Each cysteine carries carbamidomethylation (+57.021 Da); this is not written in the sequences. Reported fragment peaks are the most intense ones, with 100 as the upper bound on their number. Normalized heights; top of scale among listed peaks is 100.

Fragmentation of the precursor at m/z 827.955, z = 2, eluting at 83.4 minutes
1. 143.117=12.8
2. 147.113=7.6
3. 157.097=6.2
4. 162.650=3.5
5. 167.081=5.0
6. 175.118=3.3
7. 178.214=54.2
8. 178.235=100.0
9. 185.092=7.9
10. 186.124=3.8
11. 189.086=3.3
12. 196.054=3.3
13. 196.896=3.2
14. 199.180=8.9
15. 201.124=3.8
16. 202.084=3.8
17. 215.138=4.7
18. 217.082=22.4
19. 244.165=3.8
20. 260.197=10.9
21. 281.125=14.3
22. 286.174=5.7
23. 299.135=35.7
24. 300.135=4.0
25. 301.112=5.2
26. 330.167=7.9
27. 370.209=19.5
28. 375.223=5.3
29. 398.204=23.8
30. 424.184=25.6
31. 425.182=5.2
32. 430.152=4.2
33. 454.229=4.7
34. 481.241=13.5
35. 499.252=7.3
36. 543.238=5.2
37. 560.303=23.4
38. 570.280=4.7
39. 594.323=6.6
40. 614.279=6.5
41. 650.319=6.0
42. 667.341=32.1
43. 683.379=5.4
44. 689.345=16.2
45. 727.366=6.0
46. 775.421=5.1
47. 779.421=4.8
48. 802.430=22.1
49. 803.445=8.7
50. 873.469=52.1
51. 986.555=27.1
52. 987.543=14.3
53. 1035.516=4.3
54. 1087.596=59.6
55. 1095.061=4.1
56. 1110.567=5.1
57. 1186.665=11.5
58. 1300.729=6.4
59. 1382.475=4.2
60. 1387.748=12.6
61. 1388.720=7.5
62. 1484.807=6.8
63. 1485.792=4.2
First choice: AVPSNVTIALEGQDLK, very high
Mods: none
Molecular formula: C72H123N19O25
Explained intensity: 44%
Backbone bonds with an ion: 12 of 15
Residues the ladder does not order: A1-V2, S4-N5, G12-Q13
Matched peaks: 147.11 y1, 260.20 y2, 375.22 y3, 560.30 y5, 689.35 y6, 802.43 y7, 873.47 y8, 986.56 y9, 1087.60 y10, 1186.67 y11, 1387.75 y13, 1484.81 y14, 143.12 a2, 281.13 internal-PSN-H2O, 286.17 internal-TIA, 299.14 internal-PSN, 301.11 internal-GQD, 398.20 internal-VPSN, 499.25 internal-PSNVT

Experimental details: Species: Arabidopsis thaliana. Experimental condition: strain: Col-0; method: IP-MS, 140 min gradient, Orbitrap. The protein sample was treated with trypsin for digestion. Peptide fragmentation: HCD.